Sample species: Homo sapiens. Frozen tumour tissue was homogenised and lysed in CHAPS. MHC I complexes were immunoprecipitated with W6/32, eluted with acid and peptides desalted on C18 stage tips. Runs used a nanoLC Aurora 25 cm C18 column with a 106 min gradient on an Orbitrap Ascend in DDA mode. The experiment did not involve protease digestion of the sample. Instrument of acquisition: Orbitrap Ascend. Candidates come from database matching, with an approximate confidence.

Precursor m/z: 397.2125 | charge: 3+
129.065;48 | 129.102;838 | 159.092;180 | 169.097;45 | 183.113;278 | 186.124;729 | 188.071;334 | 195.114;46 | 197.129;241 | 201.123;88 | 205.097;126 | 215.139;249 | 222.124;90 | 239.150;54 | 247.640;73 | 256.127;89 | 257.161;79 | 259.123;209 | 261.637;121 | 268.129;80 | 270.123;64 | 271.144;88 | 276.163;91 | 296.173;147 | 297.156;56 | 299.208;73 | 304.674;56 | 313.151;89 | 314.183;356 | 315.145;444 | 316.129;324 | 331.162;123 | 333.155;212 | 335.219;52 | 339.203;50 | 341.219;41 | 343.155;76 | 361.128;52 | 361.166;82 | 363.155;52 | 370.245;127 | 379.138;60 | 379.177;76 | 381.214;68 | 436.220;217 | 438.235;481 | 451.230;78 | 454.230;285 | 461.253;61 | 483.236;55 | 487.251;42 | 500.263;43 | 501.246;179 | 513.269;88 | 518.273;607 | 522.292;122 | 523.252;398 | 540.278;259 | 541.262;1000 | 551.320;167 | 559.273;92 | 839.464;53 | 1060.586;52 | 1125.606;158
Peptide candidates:
  EVKDSLGKQW | 0.99
Error: +1.5 ppm; Matched intensity: 39%; Backbone bonds with an ion: 6 of 9; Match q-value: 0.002; Source protein: Nucleolar transcription factor 1 (UBTF, P17480); Order not shown by the fragments: V2-S5
Identified fragments: y1+ at 205.097, y2+ at 333.155, y3+ at 461.253, y4+ at 518.273, y9+ at 1060.586, b5+ at 559.273, y2-H2O+ at 315.145, y2-NH3+ at 316.129, y4-H2O+ at 500.263, y4-NH3+ at 501.246, b3-H2O+ at 339.203, b4-H2O+ at 454.230, b5-H2O+ at 541.262, b8-H2O+ at 839.464, a2+ at 201.123, int. LGK at 299.208, int. KDS-H2O at 313.151, int. GKQ at 314.183, int. KDS at 331.162, immonium W at 159.092